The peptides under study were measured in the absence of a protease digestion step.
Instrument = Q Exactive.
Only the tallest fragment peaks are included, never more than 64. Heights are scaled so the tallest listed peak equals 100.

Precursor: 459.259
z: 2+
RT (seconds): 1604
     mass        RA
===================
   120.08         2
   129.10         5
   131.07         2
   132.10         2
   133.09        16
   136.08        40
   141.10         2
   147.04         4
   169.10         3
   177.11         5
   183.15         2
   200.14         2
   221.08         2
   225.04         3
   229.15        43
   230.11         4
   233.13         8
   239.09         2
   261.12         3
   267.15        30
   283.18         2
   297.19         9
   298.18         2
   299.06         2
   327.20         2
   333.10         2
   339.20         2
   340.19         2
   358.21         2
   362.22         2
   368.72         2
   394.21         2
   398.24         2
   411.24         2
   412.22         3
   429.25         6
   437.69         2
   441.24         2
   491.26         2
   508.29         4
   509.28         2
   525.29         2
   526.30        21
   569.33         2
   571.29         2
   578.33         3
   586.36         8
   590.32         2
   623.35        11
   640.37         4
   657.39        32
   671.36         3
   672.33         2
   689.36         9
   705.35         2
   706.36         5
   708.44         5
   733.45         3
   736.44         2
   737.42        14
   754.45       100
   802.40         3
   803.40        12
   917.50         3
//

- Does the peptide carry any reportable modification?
  No reportable modification.

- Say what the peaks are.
  754.45 -> y7, 229.15 -> y2, 136.08 -> imm(Y), 657.39 -> y6, 526.30 -> internal PAKTQ, 737.42 -> y7-NH3, 623.35 -> internal PAKTQP, 689.36 -> b6, 297.19 -> internal PAK, 586.36 -> y5, 233.13 -> a2, 429.25 -> internal AKTQ, 640.37 -> y6-NH3, 230.11 -> internal TQ, 261.12 -> b2, 671.36 -> b6-H2O, 169.10 -> internal PA, 141.10 -> internal PA-CO, 672.33 -> b6-NH3, 569.33 -> y5-NH3, 132.10 -> y1, 736.44 -> y7-H2O, 339.20 -> y3-H2O, 398.24 -> internal PAKT, 358.21 -> internal KTQ, 200.14 -> internal AK, 441.24 -> y4-NH3, 368.72 -> y7-H2O++, 340.19 -> y3-NH3

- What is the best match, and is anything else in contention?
  YPAKTQPL [0.99]

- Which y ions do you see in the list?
  y1, y2, y5, y6 and y7.

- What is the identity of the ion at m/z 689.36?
  m/z 689.36 is due to b6, that is, the first 6 residues (YPAKTQ), charge 1+.

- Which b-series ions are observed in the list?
  b2 and b6.

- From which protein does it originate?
  HLA class II histocompatibility antigen, DR beta 3 chain (HLA-DRB3, P79483), residues 131 to 138.